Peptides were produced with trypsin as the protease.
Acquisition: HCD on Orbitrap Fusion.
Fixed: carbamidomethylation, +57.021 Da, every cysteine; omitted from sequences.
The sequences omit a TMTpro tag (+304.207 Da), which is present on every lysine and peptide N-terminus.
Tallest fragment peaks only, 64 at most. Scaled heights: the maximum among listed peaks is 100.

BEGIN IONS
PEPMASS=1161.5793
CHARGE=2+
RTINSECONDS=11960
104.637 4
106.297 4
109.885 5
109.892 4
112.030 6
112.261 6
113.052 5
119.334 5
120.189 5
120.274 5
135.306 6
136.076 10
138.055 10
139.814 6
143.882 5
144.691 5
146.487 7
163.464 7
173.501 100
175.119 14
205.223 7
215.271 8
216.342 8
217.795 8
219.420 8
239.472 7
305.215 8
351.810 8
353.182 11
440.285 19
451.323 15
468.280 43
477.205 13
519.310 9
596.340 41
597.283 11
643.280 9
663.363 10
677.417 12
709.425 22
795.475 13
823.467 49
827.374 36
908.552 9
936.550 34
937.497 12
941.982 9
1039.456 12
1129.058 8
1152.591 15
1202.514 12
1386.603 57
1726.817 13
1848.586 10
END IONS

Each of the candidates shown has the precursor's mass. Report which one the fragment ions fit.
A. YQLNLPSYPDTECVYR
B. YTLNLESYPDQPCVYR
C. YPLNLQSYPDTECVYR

Pick A, YQLNLPSYPDTECVYR. b and y ions that find a matching peak: 12 for A, 3 for B and 6 for C.

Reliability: 0.99
Explained peaks: y(11) (1386.603); b(4) (823.467); b(1) (468.280); b(2) (596.340); y(6) (827.374); b(5) (936.550); b(3) (709.425); a(1) (440.285); y(1) (175.119); y(14) (1726.817); a(4) (795.475); y(9) (1202.514); y(8) (1039.456); y(4) (597.283); Imm-Y (136.076); a(5) (908.552); tag ion (305.215)